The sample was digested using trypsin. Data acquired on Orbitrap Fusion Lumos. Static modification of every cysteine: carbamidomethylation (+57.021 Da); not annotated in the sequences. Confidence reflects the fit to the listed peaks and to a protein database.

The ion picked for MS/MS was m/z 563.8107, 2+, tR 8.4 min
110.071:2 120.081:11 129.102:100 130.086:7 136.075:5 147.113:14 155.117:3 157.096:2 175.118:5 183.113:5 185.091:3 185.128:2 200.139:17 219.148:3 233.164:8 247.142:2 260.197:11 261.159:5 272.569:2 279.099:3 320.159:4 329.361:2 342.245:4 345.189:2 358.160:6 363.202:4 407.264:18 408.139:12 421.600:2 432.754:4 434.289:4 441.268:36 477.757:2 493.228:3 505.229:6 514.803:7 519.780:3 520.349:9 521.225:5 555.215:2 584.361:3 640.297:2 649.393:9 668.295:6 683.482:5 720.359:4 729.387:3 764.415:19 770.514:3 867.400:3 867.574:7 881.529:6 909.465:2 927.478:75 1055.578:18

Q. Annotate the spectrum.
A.
mz,ion
147.11,y1
260.20,y2
407.26,y3
520.35,y4
649.39,y5
764.42,y6
927.48,y7
1055.58,y8
200.14,b2
363.20,b3
720.36,b6
129.10,y1-H2O
130.09,y1-NH3
909.47,y7-H2O
519.78,y8-NH3++
183.11,b2-NH3
345.19,b3-H2O
233.16,int IF-CO
261.16,int IF
279.10,int YD
358.16,int DEI
408.14,int YDE
505.23,int DEIF
521.23,int YDEI
120.08,imm F
136.08,imm Y

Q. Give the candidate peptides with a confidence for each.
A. AKYDEIFLK
How sure: 99%

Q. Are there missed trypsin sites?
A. It contains 1, located after K2.

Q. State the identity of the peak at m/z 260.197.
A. m/z 260.197 corresponds to y2, i.e. the last 2 residues (LK), charge 1+.